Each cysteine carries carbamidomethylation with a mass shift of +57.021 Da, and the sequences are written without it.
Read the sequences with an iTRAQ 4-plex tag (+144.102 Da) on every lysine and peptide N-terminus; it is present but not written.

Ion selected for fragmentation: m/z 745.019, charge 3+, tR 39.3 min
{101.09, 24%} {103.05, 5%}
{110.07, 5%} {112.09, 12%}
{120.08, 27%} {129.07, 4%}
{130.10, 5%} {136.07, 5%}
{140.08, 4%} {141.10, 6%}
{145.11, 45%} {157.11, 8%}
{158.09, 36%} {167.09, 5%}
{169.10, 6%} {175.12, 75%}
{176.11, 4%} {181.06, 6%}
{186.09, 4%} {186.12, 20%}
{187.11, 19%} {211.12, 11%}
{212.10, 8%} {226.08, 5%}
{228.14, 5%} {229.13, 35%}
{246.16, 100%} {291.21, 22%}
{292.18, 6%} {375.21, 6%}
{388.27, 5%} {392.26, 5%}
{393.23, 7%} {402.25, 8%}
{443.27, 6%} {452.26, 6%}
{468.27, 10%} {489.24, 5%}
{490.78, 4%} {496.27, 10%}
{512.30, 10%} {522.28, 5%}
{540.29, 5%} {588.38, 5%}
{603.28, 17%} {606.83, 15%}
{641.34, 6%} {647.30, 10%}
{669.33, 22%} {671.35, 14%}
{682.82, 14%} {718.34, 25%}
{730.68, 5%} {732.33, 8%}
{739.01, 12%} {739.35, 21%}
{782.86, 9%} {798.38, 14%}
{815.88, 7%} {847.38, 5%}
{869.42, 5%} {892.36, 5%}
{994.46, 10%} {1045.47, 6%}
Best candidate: FTFEEAAKECENQDAR
How sure: almost certain
Close rivals: none in contention
Modified residues: only the fixed ones
Molecular formula: C89[13C]6H145N25[15N]2O33S
Explained intensity: 73%
Cleavages seen: 14 of 15
Species: Homo sapiens
Order taken from the database: Q13-D14
Fragment ions: imm. R-NH3 at 112.09 | imm. F at 120.08 | whole tag at 145.11 | y(1)-H2O at 157.11 | y(1)-NH3 at 158.09 | y(1) at 175.12 | y(2)-H2O at 228.14 | y(2)-NH3 at 229.13 | y(2) at 246.16 | b(1) at 292.18 | b(2)-H2O at 375.21 | b(2) at 393.23 | int(KE) at 402.25 | y(4) at 489.24 | a(3) at 512.30 | b(3)-H2O at 522.28 | b(3) at 540.29 | y(5) at 603.28 | b(8)^2 at 606.83 | a(4) at 641.34 | y(9)^2 at 647.30 | b(4) at 669.33 | b(9)^2 at 671.35 | y(10)^2 at 682.82 | y(11)^2 at 718.34 | y(6) at 732.33 | parent-H2O^3 at 739.01 | parent-NH3^3 at 739.35 | y(12)^2 at 782.86 | b(5) at 798.38 | b(11)^2 at 815.88 | y(13)^2 at 847.38 | b(6) at 869.42 | y(7) at 892.36 | b(14)^2 at 994.46

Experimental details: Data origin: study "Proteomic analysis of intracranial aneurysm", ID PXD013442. The biological source of the sample is Homo sapiens. Pooled tissue disrupted in liquid nitrogen, lysed in 0.5% SDS/100 mM TEAB, BCA assay; serum pooled and depleted with MARS-14 column; iTRAQ labelling; LC-MS/MS on LTQ Orbitrap. Recorded for this sample: material: brain vessel tissue; groups in itraq mix: control and three intracranial aneurysm subgroups (pooled). The sample was digested using trypsin. Peptides were fragmented with HCD and the spectra were recorded on LTQ Orbitrap.